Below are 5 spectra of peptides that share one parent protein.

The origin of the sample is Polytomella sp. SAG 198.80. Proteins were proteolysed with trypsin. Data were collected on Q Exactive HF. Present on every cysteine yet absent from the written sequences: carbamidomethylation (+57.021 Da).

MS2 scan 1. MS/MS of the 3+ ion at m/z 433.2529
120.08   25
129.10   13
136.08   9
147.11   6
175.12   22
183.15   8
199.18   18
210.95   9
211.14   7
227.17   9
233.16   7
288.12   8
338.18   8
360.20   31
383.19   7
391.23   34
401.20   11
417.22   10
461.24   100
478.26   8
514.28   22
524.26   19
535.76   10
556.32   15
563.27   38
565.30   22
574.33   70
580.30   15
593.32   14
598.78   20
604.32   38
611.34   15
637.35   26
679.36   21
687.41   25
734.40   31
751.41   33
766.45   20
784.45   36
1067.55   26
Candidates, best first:
1) LIADTPLLTGQR	99%
Fragment annotation: y(1) (175.12) | int(PL-CO) (183.15) | a(2) (199.18) | int(PL) (211.14) | b(2) (227.17) | int(ADT) (288.12) | y(3) (360.20) | int(IADT) (401.20) | y(4) (461.24) | b(5) (514.28) | y(5)-H2O (556.32) | y(5) (574.33) | b(6)-H2O (593.32) | b(6) (611.34) | y(6) (687.41) | y(7)-H2O (766.45)

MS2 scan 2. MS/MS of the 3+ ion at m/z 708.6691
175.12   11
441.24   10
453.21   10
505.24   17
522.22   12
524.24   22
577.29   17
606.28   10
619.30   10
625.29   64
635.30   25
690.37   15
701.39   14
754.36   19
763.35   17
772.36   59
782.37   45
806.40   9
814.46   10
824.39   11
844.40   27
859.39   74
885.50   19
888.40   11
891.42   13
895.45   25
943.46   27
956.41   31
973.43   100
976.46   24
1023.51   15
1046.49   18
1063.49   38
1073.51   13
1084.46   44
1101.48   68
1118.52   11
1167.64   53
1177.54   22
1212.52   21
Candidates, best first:
1) FIKDDYLQQNSFTAYDR	99%
Fragment annotation: y(1) (175.12) | y(3) (453.21) | int(KDDY) (522.22) | y(4) (524.24) | b(5) (619.30) | y(5) (625.29) | y(6) (772.36) | b(6) (782.37) | y(7) (859.39) | b(7) (895.45) | y(8)-NH3 (956.41) | y(8) (973.43) | b(8) (1023.51) | y(9)-NH3 (1084.46) | y(9) (1101.48) | y(10)-NH3 (1212.52)

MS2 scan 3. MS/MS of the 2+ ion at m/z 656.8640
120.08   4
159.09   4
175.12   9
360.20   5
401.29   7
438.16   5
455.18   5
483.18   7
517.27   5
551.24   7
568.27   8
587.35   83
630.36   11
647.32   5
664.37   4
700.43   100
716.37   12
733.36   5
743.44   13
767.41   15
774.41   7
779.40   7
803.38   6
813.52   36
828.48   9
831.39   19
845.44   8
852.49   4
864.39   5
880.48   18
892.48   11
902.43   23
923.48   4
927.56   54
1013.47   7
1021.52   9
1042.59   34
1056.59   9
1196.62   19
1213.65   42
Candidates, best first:
1) VGNDNLIGEIIR	99%
Fragment annotation: y(1) (175.12) | y(3) (401.29) | b(5)-NH3 (483.18) | y(5) (587.35) | y(6) (700.43) | y(7) (813.52) | y(8) (927.56) | y(9) (1042.59) | y(11)-NH3 (1196.62) | y(11) (1213.65)

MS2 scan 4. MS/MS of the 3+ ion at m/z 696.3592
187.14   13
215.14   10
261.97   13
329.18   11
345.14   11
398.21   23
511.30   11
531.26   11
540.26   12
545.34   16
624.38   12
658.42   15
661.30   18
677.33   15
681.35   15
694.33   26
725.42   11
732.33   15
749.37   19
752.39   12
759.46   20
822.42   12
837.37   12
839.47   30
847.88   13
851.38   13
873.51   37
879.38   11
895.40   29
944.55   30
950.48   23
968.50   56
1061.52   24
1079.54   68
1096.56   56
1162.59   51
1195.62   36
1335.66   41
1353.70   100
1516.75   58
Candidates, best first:
1) ITAGDIYGTVQENTLINHK	99%
Fragment annotation: a(2) (187.14) | b(2) (215.14) | int(TVQ) (329.18) | int(ENT) (345.14) | y(3) (398.21) | y(4) (511.30) | y(9)-NH3 2+ (540.26) | y(5) (624.38) | y(6) (725.42) | y(7) (839.47) | y(8)-H2O (950.48) | y(8) (968.50) | y(9)-NH3 (1079.54) | y(9) (1096.56) | y(10) (1195.62) | y(12) (1353.70) | y(13) (1516.75)

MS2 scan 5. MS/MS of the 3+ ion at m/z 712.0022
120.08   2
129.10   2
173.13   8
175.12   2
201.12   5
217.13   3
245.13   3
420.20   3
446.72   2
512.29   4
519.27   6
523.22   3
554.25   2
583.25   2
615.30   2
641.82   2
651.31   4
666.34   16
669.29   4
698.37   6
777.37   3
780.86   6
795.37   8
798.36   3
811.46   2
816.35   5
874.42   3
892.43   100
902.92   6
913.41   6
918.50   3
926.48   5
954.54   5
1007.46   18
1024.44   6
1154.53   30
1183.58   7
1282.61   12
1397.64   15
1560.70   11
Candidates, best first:
1) SLEPFYDKFDPEFVNMR	99%
Fragment annotation: immonium F (120.08) | a(2) (173.13) | y(1) (175.12) | b(2) (201.12) | int(PF-CO) (217.13) | int(PF) (245.13) | y(3) (420.20) | y(7) 2+ (446.72) | y(4) (519.27) | int(PFYD) (523.22) | y(10) 2+ (641.82) | int(PFYDK) (651.31) | y(5) (666.34) | y(6)-H2O (777.37) | y(12) 2+ (780.86) | y(6) (795.37) | y(7)-H2O (874.42) | y(7) (892.43) | y(14) 2+ (902.92) | y(8) (1007.46) | y(9) (1154.53) | y(10) (1282.61) | y(11) (1397.64) | y(12) (1560.70)

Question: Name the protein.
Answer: H(+)-transporting two-sector ATPase (PPAR00522_LOCUS7494, A0A6U0VAK8, Polytomella parva).

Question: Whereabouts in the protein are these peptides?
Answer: VGNDNLIGEIIR (36-47), ITAGDIYGTVQENTLINHK (137-155), LIADTPLLTGQR (211-222), SLEPFYDKFDPEFVNMR (451-467), FIKDDYLQQNSFTAYDR (505-521).

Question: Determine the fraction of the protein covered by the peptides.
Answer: 13% of the sequence (77 out of 608 residues).